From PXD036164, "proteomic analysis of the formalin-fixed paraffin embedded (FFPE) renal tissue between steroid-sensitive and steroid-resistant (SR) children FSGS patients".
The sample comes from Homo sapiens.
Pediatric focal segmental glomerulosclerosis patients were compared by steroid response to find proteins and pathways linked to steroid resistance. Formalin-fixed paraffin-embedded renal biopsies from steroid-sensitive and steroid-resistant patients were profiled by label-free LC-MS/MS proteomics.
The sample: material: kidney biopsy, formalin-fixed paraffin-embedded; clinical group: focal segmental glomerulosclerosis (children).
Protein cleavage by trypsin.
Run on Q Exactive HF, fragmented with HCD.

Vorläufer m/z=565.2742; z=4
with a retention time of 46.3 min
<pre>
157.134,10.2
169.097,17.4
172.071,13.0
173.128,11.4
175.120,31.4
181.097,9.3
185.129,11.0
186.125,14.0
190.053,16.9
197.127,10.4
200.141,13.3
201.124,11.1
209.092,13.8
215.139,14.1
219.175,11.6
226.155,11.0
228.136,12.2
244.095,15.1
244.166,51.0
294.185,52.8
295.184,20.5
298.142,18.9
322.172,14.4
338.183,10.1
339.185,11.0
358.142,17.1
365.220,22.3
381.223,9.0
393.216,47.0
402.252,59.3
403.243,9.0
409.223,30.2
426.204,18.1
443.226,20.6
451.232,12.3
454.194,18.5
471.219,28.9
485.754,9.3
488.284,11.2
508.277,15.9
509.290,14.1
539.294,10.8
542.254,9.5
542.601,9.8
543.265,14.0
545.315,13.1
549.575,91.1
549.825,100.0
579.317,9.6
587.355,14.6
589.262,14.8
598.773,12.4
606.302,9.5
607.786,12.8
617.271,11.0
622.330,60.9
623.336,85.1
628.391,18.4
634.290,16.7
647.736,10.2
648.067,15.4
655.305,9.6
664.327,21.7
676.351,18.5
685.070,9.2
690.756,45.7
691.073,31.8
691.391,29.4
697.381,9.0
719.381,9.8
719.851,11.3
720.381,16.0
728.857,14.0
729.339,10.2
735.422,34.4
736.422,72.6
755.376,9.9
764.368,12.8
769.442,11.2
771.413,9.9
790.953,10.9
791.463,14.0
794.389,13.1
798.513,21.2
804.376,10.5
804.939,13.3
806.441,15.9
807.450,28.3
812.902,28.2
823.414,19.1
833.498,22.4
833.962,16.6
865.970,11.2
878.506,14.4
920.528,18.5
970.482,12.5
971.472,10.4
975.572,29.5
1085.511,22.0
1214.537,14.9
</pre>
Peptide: GGENIYPAELEDFFHTH[Carbamidomethyl]PK, low; else GGENIYPAELEDFFH[Carbamidomethyl]THPK, very low
The doubt is over which residue is modified.
Observed mass: 2257.068 Da
Annotation under the best match: 226.155 -> y2-H2O, 244.095 -> b3, 244.166 -> y2, 298.142 -> int(PAE), 358.142 -> b4, 443.226 -> y10+++, 454.194 -> b5-NH3, 471.219 -> b5, 485.754 -> y7++, 539.294 -> y4, 542.254 -> y13+++, 543.265 -> y8++, 598.773 -> y9-H2O++, 607.786 -> y9++, 634.290 -> b6, 664.327 -> y10++, 676.351 -> y5, 719.851 -> y11-H2O++, 728.857 -> y11++, 764.368 -> y12++, 804.376 -> y13-NH3++, 812.902 -> y13++, 823.414 -> y6, 970.482 -> y7, 1085.511 -> y8, 1214.537 -> y9